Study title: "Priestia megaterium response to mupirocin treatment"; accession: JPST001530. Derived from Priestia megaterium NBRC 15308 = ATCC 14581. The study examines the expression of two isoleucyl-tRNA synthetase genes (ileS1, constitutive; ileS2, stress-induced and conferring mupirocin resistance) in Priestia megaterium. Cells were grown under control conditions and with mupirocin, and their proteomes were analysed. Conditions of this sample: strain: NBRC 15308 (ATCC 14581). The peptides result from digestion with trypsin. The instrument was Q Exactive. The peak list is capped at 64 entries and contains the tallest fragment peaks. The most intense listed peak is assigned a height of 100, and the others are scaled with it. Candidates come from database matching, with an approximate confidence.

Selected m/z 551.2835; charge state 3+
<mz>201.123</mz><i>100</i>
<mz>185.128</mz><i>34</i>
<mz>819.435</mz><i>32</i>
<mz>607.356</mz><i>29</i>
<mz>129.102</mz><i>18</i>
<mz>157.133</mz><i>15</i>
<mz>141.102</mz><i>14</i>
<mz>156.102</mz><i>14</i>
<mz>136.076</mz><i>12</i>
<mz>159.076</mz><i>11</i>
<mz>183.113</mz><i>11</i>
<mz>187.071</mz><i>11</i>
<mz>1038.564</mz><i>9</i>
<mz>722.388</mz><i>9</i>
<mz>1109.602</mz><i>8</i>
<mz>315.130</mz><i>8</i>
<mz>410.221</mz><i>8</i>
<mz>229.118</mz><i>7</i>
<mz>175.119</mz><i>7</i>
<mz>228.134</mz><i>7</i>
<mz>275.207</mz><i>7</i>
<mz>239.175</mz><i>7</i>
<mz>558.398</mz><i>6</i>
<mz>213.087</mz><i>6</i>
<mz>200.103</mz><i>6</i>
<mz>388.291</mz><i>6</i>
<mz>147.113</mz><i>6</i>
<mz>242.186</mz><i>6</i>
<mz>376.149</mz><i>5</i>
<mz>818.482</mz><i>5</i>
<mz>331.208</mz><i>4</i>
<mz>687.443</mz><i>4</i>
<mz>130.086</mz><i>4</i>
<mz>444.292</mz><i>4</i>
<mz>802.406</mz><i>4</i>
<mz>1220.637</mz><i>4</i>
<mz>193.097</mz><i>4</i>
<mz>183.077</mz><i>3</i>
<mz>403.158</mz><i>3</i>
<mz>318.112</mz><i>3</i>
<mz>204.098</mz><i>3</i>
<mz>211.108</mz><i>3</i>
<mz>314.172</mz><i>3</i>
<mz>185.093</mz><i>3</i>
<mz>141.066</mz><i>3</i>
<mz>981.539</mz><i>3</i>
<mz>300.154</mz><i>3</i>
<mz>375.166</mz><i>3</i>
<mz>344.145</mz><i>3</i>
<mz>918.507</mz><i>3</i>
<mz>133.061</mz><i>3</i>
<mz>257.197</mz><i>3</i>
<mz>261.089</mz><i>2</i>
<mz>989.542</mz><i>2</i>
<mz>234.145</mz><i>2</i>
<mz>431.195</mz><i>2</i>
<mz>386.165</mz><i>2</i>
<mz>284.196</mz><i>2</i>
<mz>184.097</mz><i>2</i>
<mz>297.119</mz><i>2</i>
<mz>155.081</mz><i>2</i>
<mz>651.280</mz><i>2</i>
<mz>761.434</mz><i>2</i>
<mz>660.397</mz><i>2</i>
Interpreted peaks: 201.123 [a(2)], 129.102 [y(1)-H2O], 136.076 [imm. Y], 1038.564 [y(9)], 1109.602 [y(10)], 315.130 [int DAQ], 229.118 [b(2)], 275.207 [y(2)], 558.398 [y(5)], 388.291 [y(3)], 147.113 [y(1)], 818.482 [y(7)], 687.443 [y(6)], 130.086 [y(1)-NH3], 1220.637 [y(11)-NH3], 318.112 [int MEG], 211.108 [b(2)-H2O], 981.539 [y(8)], 300.154 [int IDA], 344.145 [b(3)], 257.197 [y(2)-H2O], 431.195 [int MEGI], 386.165 [int DAQA]
Rank 1: DIDAQAGYMEGIIKK
Reliability: very high
Mods: none
Monoisotopic mass: 1650.8287 Da
Intensity explained: 43%
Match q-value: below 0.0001
Protein match: Acetyl-coenzyme A carboxylase carboxyl transferase subunit alpha (accA, A0A0B6ARL6)
Residues: 274-288
Taxon: Priestia megaterium
Residues the ladder does not order: D1-I2, A4-Q5, G11-I12
Likely interfering peptide: IAVPDYIGVR/2 at m/z 551.82, with 175.119 [y(1)], 185.128 [b(2)], 284.196 [b(3)], 331.208 [y(3)], 444.292 [y(4)], 607.356 [y(5)], 819.435 [y(7)], 918.507 [y(8)], 989.542 [y(9)]